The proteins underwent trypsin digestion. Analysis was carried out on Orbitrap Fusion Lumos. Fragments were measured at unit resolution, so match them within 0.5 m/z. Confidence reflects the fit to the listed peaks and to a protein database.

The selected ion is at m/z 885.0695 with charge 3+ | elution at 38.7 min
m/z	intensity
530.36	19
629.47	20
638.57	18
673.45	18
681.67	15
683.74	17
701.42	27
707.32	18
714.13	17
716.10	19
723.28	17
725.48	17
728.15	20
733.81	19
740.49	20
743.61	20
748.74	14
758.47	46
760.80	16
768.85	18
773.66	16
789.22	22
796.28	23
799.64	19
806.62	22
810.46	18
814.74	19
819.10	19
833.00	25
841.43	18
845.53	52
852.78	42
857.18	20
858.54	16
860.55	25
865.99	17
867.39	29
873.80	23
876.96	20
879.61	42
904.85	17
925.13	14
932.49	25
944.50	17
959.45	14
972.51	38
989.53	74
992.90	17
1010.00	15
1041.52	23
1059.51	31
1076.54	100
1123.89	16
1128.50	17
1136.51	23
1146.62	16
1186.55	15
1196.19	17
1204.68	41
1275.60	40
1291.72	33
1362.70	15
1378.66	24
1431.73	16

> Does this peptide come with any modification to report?
No, none.

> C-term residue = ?
Arginine, symbol R.

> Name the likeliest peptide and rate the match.
MMHRDSTLSSESSQSGSSGPQSLTR
Reliability: confident
Other candidates: none found

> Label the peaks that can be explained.
701.42 y6 | 758.47 y7 | 845.53 y8 | 932.49 y9 | 989.53 y10 | 1076.54 y11 | 1204.68 y12 | 1291.72 y13 | 1378.66 y14 | 1196.19 y23(2+) | 972.51 b8 | 1059.51 b9 | 530.36 b9(2+) | 1146.62 b10 | 1275.60 b11 | 638.57 b11(2+) | 1362.70 b12 | 725.48 b13(2+) | 904.85 b17(2+) | 740.49 y7-H2O | 1041.52 b9-H2O | 1128.50 b10-H2O | 944.50 a8 | 841.43 y17(2+) or b7-H2O

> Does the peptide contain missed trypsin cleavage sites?
The missed-cleavage count is 1, with no cut after R4.

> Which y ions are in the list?
y6, y7, y8, y9, y10, y11, y12, y13, y14 and y23.

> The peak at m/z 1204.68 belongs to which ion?
You are looking at y12 at m/z 1204.68, which corresponds to the last 12 residues (QSGSSGPQSLTR), charge 1+.